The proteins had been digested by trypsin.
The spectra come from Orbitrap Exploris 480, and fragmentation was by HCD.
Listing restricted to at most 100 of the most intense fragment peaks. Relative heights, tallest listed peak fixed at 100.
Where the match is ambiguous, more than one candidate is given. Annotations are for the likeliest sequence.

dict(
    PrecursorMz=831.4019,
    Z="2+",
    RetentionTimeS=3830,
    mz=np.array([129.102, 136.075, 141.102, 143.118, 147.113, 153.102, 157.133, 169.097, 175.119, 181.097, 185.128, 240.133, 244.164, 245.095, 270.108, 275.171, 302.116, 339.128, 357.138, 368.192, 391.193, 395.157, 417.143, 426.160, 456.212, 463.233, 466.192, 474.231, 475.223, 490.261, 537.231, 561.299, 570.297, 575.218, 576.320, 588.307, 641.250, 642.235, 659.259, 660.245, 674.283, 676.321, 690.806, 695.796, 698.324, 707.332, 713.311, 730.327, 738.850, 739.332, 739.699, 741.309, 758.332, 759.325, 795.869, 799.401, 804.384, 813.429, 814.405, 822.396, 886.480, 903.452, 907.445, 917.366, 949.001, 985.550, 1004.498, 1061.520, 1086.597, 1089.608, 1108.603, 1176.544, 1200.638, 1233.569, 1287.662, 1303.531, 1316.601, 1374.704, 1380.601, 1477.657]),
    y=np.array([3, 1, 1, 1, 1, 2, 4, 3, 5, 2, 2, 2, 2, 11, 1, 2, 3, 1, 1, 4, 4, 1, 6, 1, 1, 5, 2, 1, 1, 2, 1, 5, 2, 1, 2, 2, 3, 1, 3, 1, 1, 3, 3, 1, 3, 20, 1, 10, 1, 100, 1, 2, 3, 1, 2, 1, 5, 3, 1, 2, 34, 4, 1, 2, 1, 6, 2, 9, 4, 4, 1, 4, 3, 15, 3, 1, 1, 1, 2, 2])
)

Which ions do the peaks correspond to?
147.113 y1 +K, 275.171 y3 +GA, 463.233 y5 +GM, 576.320 y6 +I, 886.480 y9 +PNV, 985.550 y10 +V, 1086.597 y11 +T, 1200.638 y12 +N, 1287.662 y13 +S, 1374.704 y14 +S, 129.102 y1-H2O, 270.108 b3-H2O, 357.138 b4-H2O, 659.259 b7-H2O, 660.245 b7-NH3, 758.332 b8-H2O

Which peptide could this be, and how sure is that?
1. EGTSSNTVPNVIGMGAK, probability 0.90